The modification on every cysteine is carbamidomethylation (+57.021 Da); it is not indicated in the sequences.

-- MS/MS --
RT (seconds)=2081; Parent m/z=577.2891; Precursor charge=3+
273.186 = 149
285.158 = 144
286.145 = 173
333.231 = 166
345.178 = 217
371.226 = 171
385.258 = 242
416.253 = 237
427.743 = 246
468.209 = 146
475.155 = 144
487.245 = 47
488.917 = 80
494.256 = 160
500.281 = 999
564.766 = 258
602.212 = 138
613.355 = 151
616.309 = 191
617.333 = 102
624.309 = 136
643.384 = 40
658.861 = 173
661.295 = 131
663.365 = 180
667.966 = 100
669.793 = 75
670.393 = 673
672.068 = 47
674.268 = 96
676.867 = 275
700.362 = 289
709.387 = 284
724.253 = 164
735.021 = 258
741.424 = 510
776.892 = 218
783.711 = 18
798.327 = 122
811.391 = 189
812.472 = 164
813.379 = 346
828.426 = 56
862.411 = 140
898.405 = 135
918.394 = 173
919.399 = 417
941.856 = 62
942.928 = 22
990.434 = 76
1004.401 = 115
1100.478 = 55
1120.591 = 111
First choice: GSSVLQACDAAGIDIPR
Match probability: 90%
Modifications: only the fixed ones; Error: -0.6 ppm; Share of listed intensity explained: 33%; Cleavages seen: 7 of 16; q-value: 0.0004; Measured neutral mass: 1728.845 Da; Order not fixed by the main ion series: G1-V4, L5-D9, I15-R17
Fragment annotation:
385.258 y3
500.281 y4
613.355 y5
670.393 y6
700.362 y13^2
741.424 y7
812.472 y8
918.394 b9
1100.478 b12-NH3

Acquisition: Sample source (organism): Chlamydomonas reinhardtii. The sample: material: purified mitochondria; extract: immunoprecipitation eluate. Peptides were generated by digestion with trypsin. Spectra were acquired on Q Exactive.